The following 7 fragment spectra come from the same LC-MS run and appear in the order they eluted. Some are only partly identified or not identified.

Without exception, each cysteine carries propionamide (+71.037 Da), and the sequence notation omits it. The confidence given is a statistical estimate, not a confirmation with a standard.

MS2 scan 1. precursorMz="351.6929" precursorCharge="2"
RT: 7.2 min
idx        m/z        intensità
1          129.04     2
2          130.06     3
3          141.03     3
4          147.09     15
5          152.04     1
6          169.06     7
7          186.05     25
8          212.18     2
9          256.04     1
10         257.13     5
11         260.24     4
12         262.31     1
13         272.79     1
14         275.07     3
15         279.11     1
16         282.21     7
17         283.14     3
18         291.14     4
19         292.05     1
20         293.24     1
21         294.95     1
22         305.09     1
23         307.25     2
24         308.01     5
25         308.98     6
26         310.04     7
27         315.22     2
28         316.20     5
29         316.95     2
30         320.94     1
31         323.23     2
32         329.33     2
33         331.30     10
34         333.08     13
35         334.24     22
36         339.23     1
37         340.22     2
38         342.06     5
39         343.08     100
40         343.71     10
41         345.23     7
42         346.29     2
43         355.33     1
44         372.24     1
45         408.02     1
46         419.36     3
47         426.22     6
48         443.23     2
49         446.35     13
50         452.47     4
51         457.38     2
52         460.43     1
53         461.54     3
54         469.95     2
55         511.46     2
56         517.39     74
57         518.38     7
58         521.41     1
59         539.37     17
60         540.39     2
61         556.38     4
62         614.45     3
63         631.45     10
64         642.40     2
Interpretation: ANADAIK
Match confidence: 90%
Formula: C29H51N9O11
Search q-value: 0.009
Residues whose order the peaks leave open: none
What each peak is: y1 +K at 147.09, y2 +I at 260.24, y3 +A at 331.30, y4 +D at 446.35, y5 +A at 517.39, y6 +N at 631.45, y6(2+) at 316.20, b2 +AN at 186.05, b3 +A at 257.13, b5 +DA at 443.23, b6 +I at 556.38, y6-NH3 at 614.45, b2-NH3 at 169.06, b5-NH3 at 426.22, b6-NH3 at 539.37, prec-H2O(2+) at 343.08, y5+i at 518.38, b6-NH3+i at 540.39

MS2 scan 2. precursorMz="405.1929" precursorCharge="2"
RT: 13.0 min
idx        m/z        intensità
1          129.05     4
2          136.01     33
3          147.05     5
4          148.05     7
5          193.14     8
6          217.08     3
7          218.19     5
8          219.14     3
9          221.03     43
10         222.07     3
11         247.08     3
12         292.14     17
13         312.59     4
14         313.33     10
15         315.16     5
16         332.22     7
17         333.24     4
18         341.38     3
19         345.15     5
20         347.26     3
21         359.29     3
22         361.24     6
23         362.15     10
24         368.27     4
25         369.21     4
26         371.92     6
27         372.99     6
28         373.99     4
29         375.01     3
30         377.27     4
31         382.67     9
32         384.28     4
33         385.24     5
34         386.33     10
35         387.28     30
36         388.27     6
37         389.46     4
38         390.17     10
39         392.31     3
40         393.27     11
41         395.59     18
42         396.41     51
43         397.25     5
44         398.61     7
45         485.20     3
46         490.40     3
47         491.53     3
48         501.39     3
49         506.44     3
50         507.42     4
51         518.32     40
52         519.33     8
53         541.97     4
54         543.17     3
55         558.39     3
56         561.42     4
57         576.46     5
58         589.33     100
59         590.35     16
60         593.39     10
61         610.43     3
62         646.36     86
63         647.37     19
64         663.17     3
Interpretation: not identified

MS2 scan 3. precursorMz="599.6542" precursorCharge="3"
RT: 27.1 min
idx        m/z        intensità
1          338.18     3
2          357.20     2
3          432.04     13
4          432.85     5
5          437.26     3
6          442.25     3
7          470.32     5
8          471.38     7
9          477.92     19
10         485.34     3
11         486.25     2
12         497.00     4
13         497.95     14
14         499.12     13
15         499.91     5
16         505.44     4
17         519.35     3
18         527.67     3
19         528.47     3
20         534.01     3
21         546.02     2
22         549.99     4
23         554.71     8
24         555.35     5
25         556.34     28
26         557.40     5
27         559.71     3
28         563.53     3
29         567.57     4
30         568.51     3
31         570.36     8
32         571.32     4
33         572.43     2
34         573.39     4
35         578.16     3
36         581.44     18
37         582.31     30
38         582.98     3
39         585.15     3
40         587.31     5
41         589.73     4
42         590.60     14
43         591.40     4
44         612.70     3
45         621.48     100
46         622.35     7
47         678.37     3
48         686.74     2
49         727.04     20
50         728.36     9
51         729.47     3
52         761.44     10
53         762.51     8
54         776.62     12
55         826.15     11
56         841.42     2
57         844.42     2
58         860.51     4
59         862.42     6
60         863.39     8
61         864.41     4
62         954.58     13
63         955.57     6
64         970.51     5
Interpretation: RIEREEEIADPNVVK
Match confidence: 65%
What each peak is: y5 at 556.34, b4 at 555.35, b10(2+) at 621.48, b12(2+) +PN at 727.04, b13(2+) +V at 776.62, b14(2+) +V at 826.15

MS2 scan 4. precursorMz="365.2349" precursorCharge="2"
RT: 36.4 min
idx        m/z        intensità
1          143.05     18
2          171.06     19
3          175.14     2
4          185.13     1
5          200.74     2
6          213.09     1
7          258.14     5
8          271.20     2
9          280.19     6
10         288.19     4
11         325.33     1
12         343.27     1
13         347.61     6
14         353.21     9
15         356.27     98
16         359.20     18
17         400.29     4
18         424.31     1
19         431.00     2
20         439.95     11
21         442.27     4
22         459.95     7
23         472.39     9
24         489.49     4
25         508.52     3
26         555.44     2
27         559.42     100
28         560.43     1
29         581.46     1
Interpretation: GISLALR
Match confidence: 85%
Formula: C32H60N10O9
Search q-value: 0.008
Residues whose order the peaks leave open: G1-I2
What each peak is: y1 +R at 175.14, y2 +L at 288.19, y3 +A at 359.20, y4 +L at 472.39, y5 +S at 559.42, y5(2+) at 280.19, b2 +GI at 171.06, b3 +S at 258.14, b5 +LA at 442.27, b6 +L at 555.44, b4-H2O at 353.21, b5-H2O at 424.31, a2 at 143.05, prec-H2O(2+) at 356.27, y5+i at 560.43

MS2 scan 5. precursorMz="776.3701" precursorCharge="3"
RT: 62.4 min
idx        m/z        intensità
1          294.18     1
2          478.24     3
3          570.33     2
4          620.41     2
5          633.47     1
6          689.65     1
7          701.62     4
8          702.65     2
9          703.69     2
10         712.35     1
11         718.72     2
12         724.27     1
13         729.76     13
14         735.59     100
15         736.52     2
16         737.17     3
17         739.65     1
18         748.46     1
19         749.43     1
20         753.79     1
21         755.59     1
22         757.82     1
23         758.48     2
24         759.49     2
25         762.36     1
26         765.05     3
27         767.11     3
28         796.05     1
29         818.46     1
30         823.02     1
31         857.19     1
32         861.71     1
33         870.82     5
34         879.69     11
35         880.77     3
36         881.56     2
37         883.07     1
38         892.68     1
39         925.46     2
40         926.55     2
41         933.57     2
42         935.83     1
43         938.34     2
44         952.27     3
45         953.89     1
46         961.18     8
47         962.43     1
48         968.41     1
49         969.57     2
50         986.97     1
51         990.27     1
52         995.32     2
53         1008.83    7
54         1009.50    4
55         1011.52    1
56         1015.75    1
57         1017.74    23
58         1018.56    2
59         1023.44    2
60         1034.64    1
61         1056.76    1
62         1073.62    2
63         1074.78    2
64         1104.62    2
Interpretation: NTNNPNNYADIAVKDIYLCT
Match confidence: 85%
Formula: C100H155N27O35S
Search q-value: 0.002
Residues whose order the peaks leave open: N1-V13, K14-I16
What each peak is: y4 at 570.33, b13(2+) at 701.62, b16(2+) +KDI at 879.69, b17(2+) +Y at 961.18, b18(2+) +L at 1017.74, b19(2+) +C at 1104.62

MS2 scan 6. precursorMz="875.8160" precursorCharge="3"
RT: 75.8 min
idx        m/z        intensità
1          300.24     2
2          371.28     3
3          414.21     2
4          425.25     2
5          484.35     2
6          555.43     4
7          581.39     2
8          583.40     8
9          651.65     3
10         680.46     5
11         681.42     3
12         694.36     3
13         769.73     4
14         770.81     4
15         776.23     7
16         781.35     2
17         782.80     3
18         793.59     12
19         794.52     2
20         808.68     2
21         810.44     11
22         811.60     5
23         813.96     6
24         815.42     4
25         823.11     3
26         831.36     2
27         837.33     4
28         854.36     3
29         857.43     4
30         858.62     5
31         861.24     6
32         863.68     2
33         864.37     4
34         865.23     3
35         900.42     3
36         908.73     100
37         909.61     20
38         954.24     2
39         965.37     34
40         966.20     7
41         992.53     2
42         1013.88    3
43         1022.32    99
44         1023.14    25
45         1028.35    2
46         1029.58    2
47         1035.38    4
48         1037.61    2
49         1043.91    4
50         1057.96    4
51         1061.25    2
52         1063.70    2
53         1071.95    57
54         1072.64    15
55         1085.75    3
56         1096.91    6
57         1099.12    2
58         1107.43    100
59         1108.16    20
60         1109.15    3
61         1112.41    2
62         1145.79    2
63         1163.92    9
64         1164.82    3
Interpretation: GELIAVNLPNFVVYTITHTEPGIK
Match confidence: 90%
Formula: C122H193N29O35
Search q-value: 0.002
Residues whose order the peaks leave open: G1-L3, P9-T17, H18-E20, P21-K24
What each peak is: y4 at 414.21, y7 +HTE at 781.35, y16(2+) at 908.73, y17(2+) +L at 965.37, y18(2+) +N at 1022.32, y19(2+) +V at 1071.95, y20(2+) +A at 1107.43, y21(2+) +I at 1163.92, b5 at 484.35, b6 +V at 583.40, b8 +NL at 810.44, b8-NH3 at 793.59, b8-NH3+i at 794.52, b8+i at 811.60

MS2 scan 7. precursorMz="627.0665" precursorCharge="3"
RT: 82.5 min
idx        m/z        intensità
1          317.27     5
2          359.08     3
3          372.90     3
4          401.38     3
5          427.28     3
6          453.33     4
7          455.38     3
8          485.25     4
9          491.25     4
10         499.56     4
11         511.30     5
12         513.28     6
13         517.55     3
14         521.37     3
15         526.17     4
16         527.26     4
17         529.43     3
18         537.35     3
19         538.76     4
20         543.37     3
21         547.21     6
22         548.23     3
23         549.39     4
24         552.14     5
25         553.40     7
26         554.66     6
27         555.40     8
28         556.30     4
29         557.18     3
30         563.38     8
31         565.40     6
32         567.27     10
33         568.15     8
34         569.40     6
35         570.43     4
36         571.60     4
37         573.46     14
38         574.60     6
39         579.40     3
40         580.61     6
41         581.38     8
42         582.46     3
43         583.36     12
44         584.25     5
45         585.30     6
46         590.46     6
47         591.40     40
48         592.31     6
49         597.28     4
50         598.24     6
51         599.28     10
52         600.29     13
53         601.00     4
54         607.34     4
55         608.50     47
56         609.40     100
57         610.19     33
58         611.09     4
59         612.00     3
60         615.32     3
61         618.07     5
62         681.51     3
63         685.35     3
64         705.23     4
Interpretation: not identified

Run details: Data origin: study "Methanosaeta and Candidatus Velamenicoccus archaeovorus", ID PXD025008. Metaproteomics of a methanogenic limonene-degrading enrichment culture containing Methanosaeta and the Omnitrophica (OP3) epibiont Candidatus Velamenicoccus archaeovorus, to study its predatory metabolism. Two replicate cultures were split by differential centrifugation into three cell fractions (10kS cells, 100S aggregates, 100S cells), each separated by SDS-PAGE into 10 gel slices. The sample: run type: fraction series; organism: Methanosaeta and Candidatus Velamenicoccus archaeovorus (enrichment culture); material: cells; medium: methanogenic medium with limonene as carbon source; extract: 10 000 S pellet (10kS cells); fraction: gel slice 10. Peptides were generated by digestion with trypsin. The peptide ions were fragmented by CID; the mass spectrometer was LTQ Orbitrap Velos. Fragment masses are of low resolution, good to about 0.5 m/z.